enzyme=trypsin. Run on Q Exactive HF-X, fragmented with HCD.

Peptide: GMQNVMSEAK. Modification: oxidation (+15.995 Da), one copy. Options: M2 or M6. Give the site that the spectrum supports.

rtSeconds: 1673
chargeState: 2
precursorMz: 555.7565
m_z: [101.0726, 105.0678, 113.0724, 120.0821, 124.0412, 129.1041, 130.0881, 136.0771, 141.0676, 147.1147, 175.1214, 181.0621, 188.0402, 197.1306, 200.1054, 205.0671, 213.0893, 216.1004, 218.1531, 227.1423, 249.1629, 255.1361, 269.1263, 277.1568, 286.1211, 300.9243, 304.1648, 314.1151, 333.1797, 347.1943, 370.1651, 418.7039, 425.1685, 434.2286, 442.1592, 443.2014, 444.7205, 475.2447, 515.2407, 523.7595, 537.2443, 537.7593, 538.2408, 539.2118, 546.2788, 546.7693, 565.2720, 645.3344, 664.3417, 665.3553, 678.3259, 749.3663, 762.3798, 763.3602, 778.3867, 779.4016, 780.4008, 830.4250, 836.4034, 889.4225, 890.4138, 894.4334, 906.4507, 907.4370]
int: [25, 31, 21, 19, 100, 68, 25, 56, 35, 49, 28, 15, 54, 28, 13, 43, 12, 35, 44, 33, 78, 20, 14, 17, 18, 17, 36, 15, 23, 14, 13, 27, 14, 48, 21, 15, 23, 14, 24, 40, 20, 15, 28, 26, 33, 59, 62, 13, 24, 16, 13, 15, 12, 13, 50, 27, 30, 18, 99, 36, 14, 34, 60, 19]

Modified at M2: GM[+15.9949]QNVMSEAK. M2 fits y(5) at 565.2720, y(7) at 778.3867 and y(8) at 906.4507; the alternative, M6, fails to.

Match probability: 99%
Identified fragments:
y(1)-H2O: 129.1041
y(5): 565.2720
y(8): 906.4507
y(7): 778.3867
y(1): 147.1147
y(4): 434.2286
y(2): 218.1531
b(2): 205.0671
p-CH4SO²⁺: 523.7595
y(8)-NH3: 889.4225
b(2)-CH4SO: 141.0676
y(1)-NH3: 130.0881
imm Q: 101.0726
y(6): 664.3417
y(8)-H2O²⁺: 444.7205
b(3)-CH4SO: 269.1263
y(3): 347.1943